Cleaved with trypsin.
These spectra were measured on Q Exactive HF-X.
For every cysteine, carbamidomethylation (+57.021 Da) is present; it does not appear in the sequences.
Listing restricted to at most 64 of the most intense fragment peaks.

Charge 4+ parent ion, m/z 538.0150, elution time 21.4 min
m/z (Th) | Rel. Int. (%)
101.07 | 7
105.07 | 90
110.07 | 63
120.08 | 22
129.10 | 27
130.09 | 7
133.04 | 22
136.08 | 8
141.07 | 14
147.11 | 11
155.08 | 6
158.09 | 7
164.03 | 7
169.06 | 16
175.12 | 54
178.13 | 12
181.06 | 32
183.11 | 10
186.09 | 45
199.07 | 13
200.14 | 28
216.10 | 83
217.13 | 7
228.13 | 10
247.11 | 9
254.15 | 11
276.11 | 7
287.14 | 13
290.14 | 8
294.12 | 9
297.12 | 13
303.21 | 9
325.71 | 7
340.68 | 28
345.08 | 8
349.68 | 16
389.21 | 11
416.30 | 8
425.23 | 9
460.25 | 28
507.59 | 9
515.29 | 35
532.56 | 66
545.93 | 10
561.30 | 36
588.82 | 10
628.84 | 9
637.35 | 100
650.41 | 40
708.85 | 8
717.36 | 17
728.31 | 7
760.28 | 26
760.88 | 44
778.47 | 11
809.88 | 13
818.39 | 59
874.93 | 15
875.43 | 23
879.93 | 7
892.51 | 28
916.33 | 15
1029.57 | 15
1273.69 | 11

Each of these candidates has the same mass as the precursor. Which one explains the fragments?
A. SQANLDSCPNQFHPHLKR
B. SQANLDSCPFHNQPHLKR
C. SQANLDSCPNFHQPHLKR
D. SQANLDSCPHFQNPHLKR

B

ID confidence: near certain
Annotated peaks: 101.07 -> immonium Q; 110.07 -> immonium H; 120.08 -> immonium F; 133.04 -> immonium C(cam); 158.09 -> y1-NH3; 175.12 -> y1; 186.09 -> internal AN; 199.07 -> b2-NH3; 200.14 -> y3-NH3²⁺; 216.10 -> b2; 228.13 -> internal NL; 287.14 -> b3; 303.21 -> y2; 325.71 -> y5²⁺; 416.30 -> y3; 425.23 -> y10³⁺; 507.59 -> y12³⁺; 515.29 -> y8²⁺; 545.93 -> y13³⁺; 588.82 -> y9²⁺; 628.84 -> y10-NH3²⁺; 637.35 -> y10²⁺; 650.41 -> y5; 708.85 -> y11-NH3²⁺; 717.36 -> y11²⁺; 760.88 -> y12²⁺; 778.47 -> y6; 809.88 -> y13-NH3²⁺; 818.39 -> y13²⁺; 874.93 -> y14²⁺; 875.43 -> y14²⁺ 13C; 892.51 -> y7; 1029.57 -> y8; 1273.69 -> y10